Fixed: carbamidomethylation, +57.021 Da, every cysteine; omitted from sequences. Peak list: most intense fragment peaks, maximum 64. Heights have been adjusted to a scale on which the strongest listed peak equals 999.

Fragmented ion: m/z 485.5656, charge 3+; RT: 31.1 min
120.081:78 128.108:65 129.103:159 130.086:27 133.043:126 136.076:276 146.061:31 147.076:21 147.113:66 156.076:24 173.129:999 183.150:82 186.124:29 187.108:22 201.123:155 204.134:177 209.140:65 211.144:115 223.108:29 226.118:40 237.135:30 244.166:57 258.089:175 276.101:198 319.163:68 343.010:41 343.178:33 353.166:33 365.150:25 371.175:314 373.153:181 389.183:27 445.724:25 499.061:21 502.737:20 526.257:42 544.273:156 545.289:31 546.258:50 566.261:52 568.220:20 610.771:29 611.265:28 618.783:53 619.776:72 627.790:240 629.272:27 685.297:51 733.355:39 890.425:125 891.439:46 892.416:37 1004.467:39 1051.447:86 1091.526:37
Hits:
- TVYSNPNIPQDGK with a sodium ion in place of a proton (+21.982 Da); the site is not settled (prob. 90%)
Protein's organism: Aspergillus oryzae
Precursor neutral mass: 1453.675 Da
Labelled peaks: a2 at 173.129, imm. Y at 136.076, y11^2+ at 627.790, y2 at 204.134, y1-H2O at 129.103, b2 at 201.123, y8 at 890.425, int IP at 211.144, int IP-CO at 183.150, y1 at 147.113, y11-H2O^2+ at 618.783, y5 at 566.261, y10^2+ at 546.258, int PQ at 226.118, y9 at 1004.467, y10 at 1091.526, y2-H2O at 186.124, y1-NH3 at 130.086, y8^2+ at 445.724, y2-NH3 at 187.108, y9^2+ at 502.737

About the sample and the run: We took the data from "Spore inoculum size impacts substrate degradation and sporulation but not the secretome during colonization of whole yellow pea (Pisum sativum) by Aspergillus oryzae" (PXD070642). Organisms in this study: Lathyrus oleraceus and Aspergillus oryzae RIB40. Experimental condition: material: aqueous extract of colonized pea; time: 7 days; medium: whole yellow pea (solid-state fermentation). Peptides were generated by digestion with trypsin. Which instrument? Orbitrap Exploris 480.